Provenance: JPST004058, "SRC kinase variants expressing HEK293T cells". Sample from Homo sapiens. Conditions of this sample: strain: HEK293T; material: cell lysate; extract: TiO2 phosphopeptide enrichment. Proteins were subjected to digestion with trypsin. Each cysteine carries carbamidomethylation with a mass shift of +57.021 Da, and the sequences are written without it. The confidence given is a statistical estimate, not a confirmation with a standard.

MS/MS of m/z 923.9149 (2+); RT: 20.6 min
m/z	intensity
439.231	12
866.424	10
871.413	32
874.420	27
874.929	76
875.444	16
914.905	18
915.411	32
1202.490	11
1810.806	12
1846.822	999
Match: HLSTPSSVS(ph)PEPQDSAK
Estimated confidence: 35%
Alternatives: HLSTPSS(ph)VSPEPQDSAK (15%); HLSTPS(ph)SVSPEPQDSAK (10%); another sequence or form (40%)
Same sequence; the site is what is uncertain.
Fragment assignments, taking the likeliest candidate: 439.231 [b4], 871.413 [y8], 874.929 [precursor-H3PO4(2+)], 914.905 [precursor-H2O(2+)], 915.411 [precursor-NH3(2+)], 1202.490 [b11], 1846.822 [precursor]